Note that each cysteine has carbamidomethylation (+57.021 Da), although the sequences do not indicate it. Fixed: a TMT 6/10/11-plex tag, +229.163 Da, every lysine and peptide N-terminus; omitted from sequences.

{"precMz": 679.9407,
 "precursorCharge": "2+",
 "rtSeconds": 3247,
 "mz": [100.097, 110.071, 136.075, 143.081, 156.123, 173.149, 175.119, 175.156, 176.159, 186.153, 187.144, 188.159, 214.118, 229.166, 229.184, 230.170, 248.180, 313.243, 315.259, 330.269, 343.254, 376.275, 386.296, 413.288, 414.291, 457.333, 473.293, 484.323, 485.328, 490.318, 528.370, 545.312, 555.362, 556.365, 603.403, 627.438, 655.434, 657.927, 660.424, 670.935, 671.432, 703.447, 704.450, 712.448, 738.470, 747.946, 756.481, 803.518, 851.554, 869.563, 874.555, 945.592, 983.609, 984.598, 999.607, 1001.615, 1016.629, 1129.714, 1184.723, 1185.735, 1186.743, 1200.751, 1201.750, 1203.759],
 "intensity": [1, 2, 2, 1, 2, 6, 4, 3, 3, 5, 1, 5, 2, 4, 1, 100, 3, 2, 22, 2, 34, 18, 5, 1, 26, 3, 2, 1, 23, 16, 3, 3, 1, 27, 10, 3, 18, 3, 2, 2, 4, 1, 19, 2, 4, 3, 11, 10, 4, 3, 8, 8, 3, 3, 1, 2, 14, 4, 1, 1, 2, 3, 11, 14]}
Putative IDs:
1. LAAAVTLNK, 0.99
Mods: only the fixed ones
Intensity explained: 79%
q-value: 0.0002
Neutral mass: 1357.867 Da
Order not fixed by the main ion series: none
Fragment assignments: 143.08 is int. AA, 214.12 is int. AAA, 230.17 is cleaved tag, 315.26 is a_1, 343.25 is b_1, 376.28 is y_1, 386.30 is a_2, 414.29 is b_2, 457.33 is a_3, 485.33 is b_3, 490.32 is y_2, 528.37 is a_4, 556.37 is b_4, 603.40 is y_3, 627.44 is a_5, 655.43 is b_5, 670.94 is precursor-18^2+, 671.43 is precursor-17^2+, 704.45 is y_4, 738.47 is b_6-18, 756.48 is b_6, 803.52 is y_5, 851.55 is b_7-18, 869.56 is b_7, 874.56 is y_6, 945.59 is y_7, 983.61 is b_8, 999.61 is y_8-17, 1016.63 is y_8

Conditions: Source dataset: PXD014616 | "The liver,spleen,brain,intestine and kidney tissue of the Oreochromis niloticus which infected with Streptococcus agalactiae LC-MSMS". Source organism: Oreochromis niloticus niloticus. Sample conditions: fraction: 10. Digested with trypsin. Run on Q Exactive, fragmented with HCD.